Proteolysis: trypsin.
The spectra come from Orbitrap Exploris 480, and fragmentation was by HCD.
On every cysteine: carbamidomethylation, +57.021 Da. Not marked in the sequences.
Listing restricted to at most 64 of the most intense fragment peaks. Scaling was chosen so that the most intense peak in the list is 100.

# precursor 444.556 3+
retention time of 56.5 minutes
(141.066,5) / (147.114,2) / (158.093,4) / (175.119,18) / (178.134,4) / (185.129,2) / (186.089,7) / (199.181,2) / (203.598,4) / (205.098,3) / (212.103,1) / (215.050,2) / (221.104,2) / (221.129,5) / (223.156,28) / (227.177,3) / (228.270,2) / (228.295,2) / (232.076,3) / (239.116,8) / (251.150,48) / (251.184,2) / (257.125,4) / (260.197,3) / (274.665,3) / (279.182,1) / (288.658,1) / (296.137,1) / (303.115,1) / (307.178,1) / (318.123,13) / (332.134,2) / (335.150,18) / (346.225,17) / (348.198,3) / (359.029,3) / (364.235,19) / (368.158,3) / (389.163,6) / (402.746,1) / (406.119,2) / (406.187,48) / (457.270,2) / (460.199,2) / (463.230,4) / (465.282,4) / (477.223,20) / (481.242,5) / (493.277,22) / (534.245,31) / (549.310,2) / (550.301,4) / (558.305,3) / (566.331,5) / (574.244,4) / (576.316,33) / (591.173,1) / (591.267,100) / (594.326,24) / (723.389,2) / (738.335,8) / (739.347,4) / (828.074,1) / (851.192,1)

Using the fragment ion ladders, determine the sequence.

The precursor at m/z 444.556 with charge 3+ has a neutral mass of 1330.646 Da.

For the y series, read from the C-terminus and start from water plus a proton (19.018):
y1 175.119: +156.101 = R
y2 335.150: +160.031 = C(+57.02)
y3 406.187: +71.037 = A
y4 477.223: +71.036 = A
y5 534.245: +57.022 = G
y6 591.267: +57.022 = G
y7 738.335: +147.068 = F
Interval from the last y ion to the full peptide (MH+): 593.32 = an open gap

b ladder from the N-terminus, baseline proton = 1.007:
b2 251.150: +250.143 = a gap (could be H + L/I, in either order)
b3 364.235: +113.085 = L/I
b4 493.277: +129.042 = E
b5 594.326: +101.049 = T

What the steps support is <250.143>LETFGGAACR; they leave the rest open. L stands for leucine or isoleucine, which have the same mass.

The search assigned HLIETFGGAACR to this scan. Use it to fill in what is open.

- HL: calculated 250.143, observed 250.143
Its calculated mass is 1330.645 Da, and the precursor gives 1330.646.

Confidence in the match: confident, 99%
Ion assignments:
591.267 → y6
251.150 → b2
406.187 → y3
576.316 → b5-H2O
534.245 → y5
223.156 → a2
594.326 → b5
493.277 → b4
477.223 → y4
364.235 → b3
175.119 → y1
335.150 → y2
346.225 → b3-H2O
318.123 → y2-NH3
738.335 → y7
239.116 → y4(2+)
186.089 → int(GGA)
389.163 → y3-NH3
566.331 → a5
158.093 → y1-NH3
257.125 → int(GGAA)
465.282 → a4
203.598 → y3(2+)
574.244 → y6-NH3
205.098 → int(FG)
232.076 → int(AC)
227.177 → int(LI)
199.181 → int(LI-CO)
723.389 → b6-H2O
460.199 → y4-NH3
296.137 → y6(2+)
303.115 → int(AAC)
288.658 → b5-H2O(2+)